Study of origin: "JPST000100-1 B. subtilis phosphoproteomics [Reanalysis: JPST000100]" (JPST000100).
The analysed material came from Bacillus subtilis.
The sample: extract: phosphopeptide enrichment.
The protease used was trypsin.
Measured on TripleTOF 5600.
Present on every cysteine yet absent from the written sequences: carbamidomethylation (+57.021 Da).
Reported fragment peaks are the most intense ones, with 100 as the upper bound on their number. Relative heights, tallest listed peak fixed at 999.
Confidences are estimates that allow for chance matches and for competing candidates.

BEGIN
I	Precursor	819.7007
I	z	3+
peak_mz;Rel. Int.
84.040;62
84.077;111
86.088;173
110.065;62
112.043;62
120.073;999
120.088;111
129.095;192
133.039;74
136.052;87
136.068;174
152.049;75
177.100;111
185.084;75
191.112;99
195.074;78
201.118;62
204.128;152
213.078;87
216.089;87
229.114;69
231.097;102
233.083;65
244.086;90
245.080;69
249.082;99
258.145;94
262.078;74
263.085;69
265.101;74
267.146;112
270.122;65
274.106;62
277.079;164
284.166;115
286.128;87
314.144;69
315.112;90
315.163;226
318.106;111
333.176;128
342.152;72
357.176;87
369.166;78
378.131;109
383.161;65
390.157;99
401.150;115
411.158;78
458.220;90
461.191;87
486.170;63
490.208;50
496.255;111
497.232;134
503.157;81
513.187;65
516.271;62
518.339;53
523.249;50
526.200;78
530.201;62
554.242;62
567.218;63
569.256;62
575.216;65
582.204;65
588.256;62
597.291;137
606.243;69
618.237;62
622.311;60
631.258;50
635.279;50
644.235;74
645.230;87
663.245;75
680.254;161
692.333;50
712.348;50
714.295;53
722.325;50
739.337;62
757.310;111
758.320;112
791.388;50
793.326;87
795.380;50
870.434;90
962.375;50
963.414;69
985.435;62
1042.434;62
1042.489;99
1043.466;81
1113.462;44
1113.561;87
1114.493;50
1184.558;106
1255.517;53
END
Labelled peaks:
333.176 y3+
597.291 y5+
757.310 y6+
985.435 y8+
1042.434 y9+
680.254 b6+
793.326 b7+
315.163 y3-H2O+
318.106 b3-H2O+
962.375 b9-NH3+
1255.517 b11-H2O+
Proposed peptides:
#1 STM[Oxidation]ETNIEGFFAAGDICTYEGK: very likely
Calculated mass: 2456.0512 Da
Explained intensity: 13%
Bond coverage: 7 of 21
Protein match: Ferredoxin--NADP reductase 2 (yumC, O05268)
Protein's organism: Bacillus subtilis
Order not shown by the fragments: S1-N6, E8-A13, D15-I16, T18-Y19, E20-K22